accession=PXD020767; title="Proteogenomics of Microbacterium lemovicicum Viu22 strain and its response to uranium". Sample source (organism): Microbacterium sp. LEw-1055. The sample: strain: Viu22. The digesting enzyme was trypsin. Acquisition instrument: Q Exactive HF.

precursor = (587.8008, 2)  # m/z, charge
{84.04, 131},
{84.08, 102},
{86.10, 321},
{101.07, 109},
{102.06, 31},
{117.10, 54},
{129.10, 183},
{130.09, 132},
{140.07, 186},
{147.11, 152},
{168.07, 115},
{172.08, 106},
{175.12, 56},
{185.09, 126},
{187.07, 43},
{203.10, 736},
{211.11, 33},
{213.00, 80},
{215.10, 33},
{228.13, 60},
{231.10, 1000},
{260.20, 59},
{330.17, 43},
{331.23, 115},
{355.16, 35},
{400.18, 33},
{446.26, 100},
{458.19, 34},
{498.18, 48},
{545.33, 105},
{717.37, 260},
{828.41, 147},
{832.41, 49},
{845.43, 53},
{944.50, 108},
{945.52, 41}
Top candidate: TEVQGDVDALK, 99%
PTMs: none
Formula: C49H83N13O20
Calculated monoisotopic mass: 1173.5877 Da
Matched intensity: 81%
Cleavages seen: 8 of 10
Source protein: Chaperone protein DnaK (dnaK, A0A4Y3QNS4)
Protein positions: 539-549
Observed mass: 1173.587 Da
Order not shown by the fragments: T1-E2, G5-D6
Labelled peaks:
{84.04, 131} Imm-E-H2O,
{84.08, 102} Imm-K-NH3,
{86.10, 321} Imm-L/I,
{101.07, 109} Imm-Q,
{102.06, 31} Imm-E,
{117.10, 54} ?,
{129.10, 183} y1-H2O,
{130.09, 132} y1-NH3,
{140.07, 186} ?,
{147.11, 152} y1,
{168.07, 115} ?,
{172.08, 106} ?,
{175.12, 56} ?,
{185.09, 126} ?,
{187.07, 43} int DA,
{203.10, 736} a2,
{211.11, 33} ?,
{213.00, 80} ?,
{215.10, 33} int DV,
{228.13, 60} int VQ,
{231.10, 1000} b2,
{260.20, 59} y2,
{330.17, 43} b3,
{331.23, 115} y3,
{355.16, 35} ?,
{400.18, 33} int VQGD,
{446.26, 100} y4,
{458.19, 34} ?,
{498.18, 48} ?,
{545.33, 105} y5,
{717.37, 260} y7,
{828.41, 147} y8-NH3,
{832.41, 49} ?,
{845.43, 53} y8,
{944.50, 108} y9,
{945.52, 41} ?